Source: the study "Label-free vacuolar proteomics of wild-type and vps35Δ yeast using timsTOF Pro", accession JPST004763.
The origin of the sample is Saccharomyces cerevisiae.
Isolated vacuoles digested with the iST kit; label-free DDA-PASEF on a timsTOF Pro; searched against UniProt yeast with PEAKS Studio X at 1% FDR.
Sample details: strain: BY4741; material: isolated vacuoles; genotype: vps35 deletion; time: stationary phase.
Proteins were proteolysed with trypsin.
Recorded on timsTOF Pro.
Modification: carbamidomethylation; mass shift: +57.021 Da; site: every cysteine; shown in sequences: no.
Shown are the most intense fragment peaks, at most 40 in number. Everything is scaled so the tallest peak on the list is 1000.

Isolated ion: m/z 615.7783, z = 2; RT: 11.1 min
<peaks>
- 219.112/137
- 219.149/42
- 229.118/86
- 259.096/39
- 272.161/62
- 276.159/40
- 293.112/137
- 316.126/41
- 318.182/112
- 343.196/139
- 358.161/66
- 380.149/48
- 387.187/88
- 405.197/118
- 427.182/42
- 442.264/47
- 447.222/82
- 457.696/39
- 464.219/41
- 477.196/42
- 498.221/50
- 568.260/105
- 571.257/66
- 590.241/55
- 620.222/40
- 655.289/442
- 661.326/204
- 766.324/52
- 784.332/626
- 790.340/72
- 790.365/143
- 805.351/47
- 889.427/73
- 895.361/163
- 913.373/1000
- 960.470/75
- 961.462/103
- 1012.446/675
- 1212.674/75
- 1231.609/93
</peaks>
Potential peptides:
#1 AFVEESYEEK [0.99]
Monoisotopic mass: 1229.5452 Da
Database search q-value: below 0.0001
Protein match: Vacuolar protein sorting-associated protein 3 (VPS3, P23643)
Protein positions: 455-464
Neutral mass: 1229.542 Da
Peak annotations:
| m/z | ion |
|---|---|
| 219.112 | b2+ |
| 229.118 | int. VE |
| 276.159 | y2+ |
| 293.112 | int. YE |
| 318.182 | b3+ |
| 358.161 | int. VEE |
| 387.187 | y3-H2O+ |
| 405.197 | y3+ |
| 447.222 | b4+ |
| 568.260 | y4+ |
| 571.257 | y9-H2O++ |
| 655.289 | y5+ |
| 766.324 | y6-H2O+ |
| 784.332 | y6+ |
| 895.361 | y7-H2O+ |
| 913.373 | y7+ |
| 1012.446 | y8+ |